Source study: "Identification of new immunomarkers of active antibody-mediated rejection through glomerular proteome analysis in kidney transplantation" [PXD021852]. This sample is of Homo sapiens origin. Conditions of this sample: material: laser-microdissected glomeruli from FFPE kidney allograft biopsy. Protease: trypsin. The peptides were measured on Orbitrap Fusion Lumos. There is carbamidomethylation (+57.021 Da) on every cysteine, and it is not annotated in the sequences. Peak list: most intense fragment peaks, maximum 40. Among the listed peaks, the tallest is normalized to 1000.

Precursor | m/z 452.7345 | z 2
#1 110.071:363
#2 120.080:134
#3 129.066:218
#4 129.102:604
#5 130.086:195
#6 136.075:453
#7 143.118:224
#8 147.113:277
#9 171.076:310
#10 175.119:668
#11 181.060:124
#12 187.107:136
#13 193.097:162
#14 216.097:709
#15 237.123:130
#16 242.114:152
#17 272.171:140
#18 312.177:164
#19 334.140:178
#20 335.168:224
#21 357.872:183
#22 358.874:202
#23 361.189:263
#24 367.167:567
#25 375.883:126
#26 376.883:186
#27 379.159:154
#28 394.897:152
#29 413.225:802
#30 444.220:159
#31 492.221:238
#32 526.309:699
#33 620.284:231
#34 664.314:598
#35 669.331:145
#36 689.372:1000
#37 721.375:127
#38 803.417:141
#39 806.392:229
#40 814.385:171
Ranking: {"TNYLTHR": "secure, 99%"}
Elemental formula: C39H61N13O12
Theoretical neutral mass: 903.4563 Da
Precursor error: -2.0 ppm
Matched intensity: 45%
Bonds covered: 6 of 6
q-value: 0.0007
From protein: Vascular endothelial growth factor receptor 1 (FLT1, P17948)
Protein positions: 218-224
Organism: Homo sapiens
Order not shown by the fragments: none
Fragment ions: 175.119: y1, 312.177: y2, 413.225: y3, 526.309: y4, 689.372: y5, 803.417: y6, 216.097: b2, 379.159: b3, 444.220: precursor-17(2+), 110.071: immonium H, 136.075: immonium Y